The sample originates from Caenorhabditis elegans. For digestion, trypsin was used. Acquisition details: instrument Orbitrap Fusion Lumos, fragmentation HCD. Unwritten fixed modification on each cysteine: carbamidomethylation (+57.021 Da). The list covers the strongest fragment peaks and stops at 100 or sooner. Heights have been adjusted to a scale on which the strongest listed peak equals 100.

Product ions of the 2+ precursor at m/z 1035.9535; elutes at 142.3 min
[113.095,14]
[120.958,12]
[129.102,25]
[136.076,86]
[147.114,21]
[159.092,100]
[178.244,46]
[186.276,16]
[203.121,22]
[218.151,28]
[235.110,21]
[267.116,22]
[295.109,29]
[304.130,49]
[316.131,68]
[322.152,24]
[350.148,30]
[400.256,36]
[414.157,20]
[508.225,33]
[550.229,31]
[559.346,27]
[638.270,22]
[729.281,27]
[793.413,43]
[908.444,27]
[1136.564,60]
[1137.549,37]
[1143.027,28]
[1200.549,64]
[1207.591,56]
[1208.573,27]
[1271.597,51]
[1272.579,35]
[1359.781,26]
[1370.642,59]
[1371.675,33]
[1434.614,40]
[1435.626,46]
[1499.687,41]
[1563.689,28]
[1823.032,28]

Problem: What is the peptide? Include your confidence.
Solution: ASYWEYAYEDSM[+15.9949]DLLAK
Match probability: 99%

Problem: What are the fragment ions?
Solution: 129.102 [y1-H2O+], 136.076 [Y immonium], 147.114 [y1+], 159.092 [W immonium], 218.151 [y2+], 304.130 [b3-H2O+], 508.225 [b4+], 550.229 [int(WEYA)], 559.346 [y5+], 793.413 [y7+], 908.444 [y8+], 1200.549 [y10+], 1207.591 [y11-CH4SO+], 1271.597 [y11+], 1563.689 [y13+]

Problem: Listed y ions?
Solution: y1, y2, y5, y7, y8, y10, y11 and y13.